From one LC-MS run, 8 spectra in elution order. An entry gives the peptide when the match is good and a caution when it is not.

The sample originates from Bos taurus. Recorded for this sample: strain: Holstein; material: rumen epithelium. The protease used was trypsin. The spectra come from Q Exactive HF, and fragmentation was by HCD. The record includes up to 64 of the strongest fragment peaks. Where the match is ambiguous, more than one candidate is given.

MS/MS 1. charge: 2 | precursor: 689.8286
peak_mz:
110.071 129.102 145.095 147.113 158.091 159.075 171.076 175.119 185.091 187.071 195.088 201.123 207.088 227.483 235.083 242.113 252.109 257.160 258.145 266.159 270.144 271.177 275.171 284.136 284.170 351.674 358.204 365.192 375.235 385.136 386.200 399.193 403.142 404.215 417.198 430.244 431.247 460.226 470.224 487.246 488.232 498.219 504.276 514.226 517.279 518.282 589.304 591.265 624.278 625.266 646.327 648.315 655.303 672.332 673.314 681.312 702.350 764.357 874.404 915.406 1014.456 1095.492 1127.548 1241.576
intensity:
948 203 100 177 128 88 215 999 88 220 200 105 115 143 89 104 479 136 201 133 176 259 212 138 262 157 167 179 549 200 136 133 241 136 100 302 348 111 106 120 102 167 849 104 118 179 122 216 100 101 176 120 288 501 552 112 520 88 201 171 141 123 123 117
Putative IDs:
#1 HNIVC[+57.0215]LQN[+0.9840]DHK: 0.98
Peak annotations: imm H at 110.071, y1-18 at 129.102, y1 at 147.113, b2-17 at 235.083, b2 at 252.109, y2-18 at 266.159, y2 at 284.170, b3 at 365.192, y3 at 399.193, y4 at 514.226, y5-18 at 624.278, y5-17 at 625.266, p-17(2+) at 681.312, y7 at 915.406, y8 at 1014.456, b9 at 1095.492, y9 at 1127.548, y10 at 1241.576

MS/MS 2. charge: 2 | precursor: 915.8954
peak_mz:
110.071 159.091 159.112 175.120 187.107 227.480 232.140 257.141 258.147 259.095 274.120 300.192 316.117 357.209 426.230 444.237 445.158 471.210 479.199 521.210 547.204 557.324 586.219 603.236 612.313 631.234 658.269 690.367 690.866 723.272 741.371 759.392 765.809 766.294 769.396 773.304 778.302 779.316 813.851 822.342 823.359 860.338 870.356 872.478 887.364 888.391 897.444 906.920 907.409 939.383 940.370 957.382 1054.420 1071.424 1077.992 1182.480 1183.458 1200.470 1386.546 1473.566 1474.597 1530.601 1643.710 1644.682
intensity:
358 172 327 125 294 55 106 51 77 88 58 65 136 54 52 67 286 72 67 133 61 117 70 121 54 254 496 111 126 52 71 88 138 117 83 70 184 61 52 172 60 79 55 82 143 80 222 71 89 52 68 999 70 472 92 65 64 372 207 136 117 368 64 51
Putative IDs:
#1 SVIGSWENPSDHC[+57.0215]EGR via the M+1 peak: 0.99
Peak annotations: imm H at 110.071, imm W at 159.091, a2 at 159.112, y1 at 175.120, b2 at 187.107, y2 at 232.140, internal SW at 274.120, b3 at 300.192, b4 at 357.209, b5-18 at 426.230, b5 at 444.237, y8(2+) at 479.199, y4 at 521.210, b6-18 at 612.313, y5 at 658.269, b7-18 at 741.371, y13(2+) at 765.809, y6 at 773.304, y14(2+) at 822.342, y7 at 860.338, y8-18 at 939.383, y8-17 at 940.370, y8 at 957.382, y9-17 at 1054.420, y9 at 1071.424, y10-18 at 1182.480, y10-17 at 1183.458, y10 at 1200.470, y11 at 1386.546, y12 at 1473.566, y13 at 1530.601, y14 at 1643.710

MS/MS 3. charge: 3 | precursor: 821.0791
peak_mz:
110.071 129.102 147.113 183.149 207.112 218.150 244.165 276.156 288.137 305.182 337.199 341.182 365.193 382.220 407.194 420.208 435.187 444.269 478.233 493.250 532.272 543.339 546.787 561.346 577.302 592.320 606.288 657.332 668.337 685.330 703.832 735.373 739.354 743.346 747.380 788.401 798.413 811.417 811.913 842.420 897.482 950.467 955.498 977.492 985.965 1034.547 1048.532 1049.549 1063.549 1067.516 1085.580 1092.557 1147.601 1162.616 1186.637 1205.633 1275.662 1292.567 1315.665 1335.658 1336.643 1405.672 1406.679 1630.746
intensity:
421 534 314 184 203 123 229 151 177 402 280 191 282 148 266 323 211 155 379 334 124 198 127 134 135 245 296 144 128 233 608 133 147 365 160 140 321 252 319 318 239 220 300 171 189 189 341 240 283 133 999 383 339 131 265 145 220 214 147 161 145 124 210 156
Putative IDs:
#1 KVVYPDKPQLGMVDC[+57.0215]WYHPK via the M+1 peak: 0.65
Peak annotations: imm H at 110.071, y1-18 at 129.102, y1 at 147.113, y2 at 244.165, b16-17(2+) at 950.467, y16(2+) at 985.965, y10 at 1292.567, y13 at 1630.746

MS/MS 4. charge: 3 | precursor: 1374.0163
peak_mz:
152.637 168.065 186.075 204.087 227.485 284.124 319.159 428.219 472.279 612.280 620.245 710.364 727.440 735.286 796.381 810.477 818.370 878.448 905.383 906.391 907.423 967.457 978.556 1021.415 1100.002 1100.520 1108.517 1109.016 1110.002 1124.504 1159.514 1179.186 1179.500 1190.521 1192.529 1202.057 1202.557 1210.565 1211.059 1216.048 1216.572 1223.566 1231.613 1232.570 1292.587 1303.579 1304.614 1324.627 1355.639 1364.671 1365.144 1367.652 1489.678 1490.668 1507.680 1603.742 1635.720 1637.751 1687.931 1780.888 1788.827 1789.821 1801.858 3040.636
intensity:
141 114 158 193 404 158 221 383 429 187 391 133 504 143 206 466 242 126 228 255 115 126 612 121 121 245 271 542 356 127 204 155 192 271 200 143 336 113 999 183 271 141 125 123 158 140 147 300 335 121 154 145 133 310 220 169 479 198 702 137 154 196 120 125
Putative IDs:
#1 TSQHSLHSEGQSEVQPSPSQDAIPLQEELPAPQLPVEK via the M+2 peak: 0.60
Peak annotations: y4 at 472.279, y7 at 810.477, b15(2+) at 818.370, y9 at 978.556, b22(2+) at 1159.514, b11 at 1192.529, b23(2+) at 1216.048, p-17(3+) at 1367.652, b14-18 at 1489.678, b14-17 at 1490.668, b14 at 1507.680, b15 at 1635.720, y15 at 1687.931, y33-17(2+) at 1780.888

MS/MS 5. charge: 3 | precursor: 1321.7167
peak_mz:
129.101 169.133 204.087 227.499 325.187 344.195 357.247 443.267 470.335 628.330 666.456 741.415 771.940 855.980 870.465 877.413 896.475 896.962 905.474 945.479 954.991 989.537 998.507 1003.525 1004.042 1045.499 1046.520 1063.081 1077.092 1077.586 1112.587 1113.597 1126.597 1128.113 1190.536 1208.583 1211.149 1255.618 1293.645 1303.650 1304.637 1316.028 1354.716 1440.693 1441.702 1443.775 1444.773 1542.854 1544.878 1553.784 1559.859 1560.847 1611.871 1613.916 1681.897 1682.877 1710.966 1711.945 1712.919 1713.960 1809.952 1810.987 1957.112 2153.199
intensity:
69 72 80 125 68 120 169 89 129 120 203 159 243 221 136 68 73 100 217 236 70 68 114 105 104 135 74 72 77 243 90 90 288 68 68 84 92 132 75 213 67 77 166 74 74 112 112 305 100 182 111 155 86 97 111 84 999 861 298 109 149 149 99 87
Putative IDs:
#1 KEEQLLEQQEGQLKQPVFVPAPGQVQETHPVLPLK via the M+1 peak: 0.90
Peak annotations: y1-18 at 129.101, internal QPV at 325.187, internal PVF at 344.195, y3 at 357.247, internal PVFV at 443.267, y4 at 470.335, b5 at 628.330, y6 at 666.456, b6 at 741.415, y14(2+) at 771.940, y16(2+) at 855.980, b7 at 870.465, b15-18(2+) at 896.475, b15-17(2+) at 896.962, b15(2+) at 905.474, b16-17(2+) at 945.479, b8 at 998.507, b17(2+) at 1003.525, y20(2+) at 1077.092, y20(2+) iso1 at 1077.586, b19(2+) at 1126.597, b10 at 1255.618, b12 at 1440.693, b12 iso1 at 1441.702, y14 at 1542.854, b13 at 1553.784, y15 at 1613.916, b14 at 1681.897, y16 at 1710.966, b15 at 1809.952, y18 at 1957.112, y20 at 2153.199

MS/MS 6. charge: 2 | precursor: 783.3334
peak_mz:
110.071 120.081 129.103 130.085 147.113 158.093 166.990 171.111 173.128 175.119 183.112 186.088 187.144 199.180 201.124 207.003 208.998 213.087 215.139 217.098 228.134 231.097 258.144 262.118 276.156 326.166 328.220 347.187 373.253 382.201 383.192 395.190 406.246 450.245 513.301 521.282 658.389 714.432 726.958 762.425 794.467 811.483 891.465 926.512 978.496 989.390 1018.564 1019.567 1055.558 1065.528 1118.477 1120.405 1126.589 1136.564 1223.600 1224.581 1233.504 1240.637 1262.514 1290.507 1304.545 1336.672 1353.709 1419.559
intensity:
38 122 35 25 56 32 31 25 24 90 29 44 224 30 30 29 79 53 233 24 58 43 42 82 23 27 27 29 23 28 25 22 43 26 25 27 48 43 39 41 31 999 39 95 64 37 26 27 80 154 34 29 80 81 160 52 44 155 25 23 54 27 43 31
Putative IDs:
#1 FNADEFENMVAEK, carrying a sodium ion in place of a proton (+21.982 Da) at an undetermined site: 0.40
Peak annotations: imm F at 120.081, y1-18 at 129.103, y1-17 at 130.085, y1 at 147.113, y2-18 at 258.144, b2 at 262.118, y2 at 276.156, y3 at 347.187, y9 at 1118.477, b9 at 1120.405, y10 at 1233.504, a11 at 1262.514, b11 at 1290.507, y11 at 1304.545, b12 at 1419.559

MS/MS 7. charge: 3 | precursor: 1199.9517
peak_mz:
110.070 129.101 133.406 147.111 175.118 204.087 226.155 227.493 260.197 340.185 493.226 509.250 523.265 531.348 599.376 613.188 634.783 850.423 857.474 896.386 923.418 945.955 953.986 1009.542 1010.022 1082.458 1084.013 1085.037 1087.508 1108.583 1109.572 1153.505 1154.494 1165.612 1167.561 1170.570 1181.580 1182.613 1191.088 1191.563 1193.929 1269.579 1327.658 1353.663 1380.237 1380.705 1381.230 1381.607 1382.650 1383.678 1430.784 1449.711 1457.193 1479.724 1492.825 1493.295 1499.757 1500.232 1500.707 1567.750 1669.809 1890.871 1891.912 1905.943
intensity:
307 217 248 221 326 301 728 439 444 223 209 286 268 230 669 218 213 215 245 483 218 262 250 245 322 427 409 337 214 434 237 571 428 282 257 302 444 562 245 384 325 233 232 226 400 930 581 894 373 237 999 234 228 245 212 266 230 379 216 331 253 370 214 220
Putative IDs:
#1 DSC[+57.0215]YSPKPPVHLPTPSSTSKPNTASFLTPLEIK via the M+1 peak: 0.90
Peak annotations: imm H at 110.070, y1-18 at 129.101, y1 at 147.111, y2 at 260.197, internal PLE at 340.185, y5 at 599.376, b5 at 613.188, b11(2+) at 634.783, y19(2+) at 1009.542, b20(2+) at 1084.013, y21(2+) at 1108.583, p-17(3+) at 1193.929, y26(2+) at 1380.237, b26-18(2+) at 1383.678, y13 at 1430.784, y28(2+) at 1492.825, b28(2+) at 1499.757

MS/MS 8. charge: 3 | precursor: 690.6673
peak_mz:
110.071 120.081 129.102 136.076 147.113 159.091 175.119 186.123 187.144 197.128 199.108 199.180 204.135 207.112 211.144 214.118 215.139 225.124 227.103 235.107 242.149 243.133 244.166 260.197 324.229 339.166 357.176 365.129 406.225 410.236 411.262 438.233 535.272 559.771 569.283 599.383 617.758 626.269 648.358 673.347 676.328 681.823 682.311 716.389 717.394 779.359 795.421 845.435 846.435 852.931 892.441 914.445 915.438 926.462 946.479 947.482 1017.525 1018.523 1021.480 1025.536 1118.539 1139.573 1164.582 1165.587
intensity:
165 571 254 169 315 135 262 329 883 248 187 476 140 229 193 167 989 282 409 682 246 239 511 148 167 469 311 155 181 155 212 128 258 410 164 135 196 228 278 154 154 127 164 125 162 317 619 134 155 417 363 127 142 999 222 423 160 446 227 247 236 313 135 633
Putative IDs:
#1 FSMPGFKGEGPEVDVNLPK plus a sodium ion in place of a proton (+21.982 Da), site not determined: 0.40
Peak annotations: imm F at 120.081, y1-18 at 129.102, y1 at 147.113, a2 at 207.112, b2 at 235.107, y2 at 244.166, y16(2+) at 852.931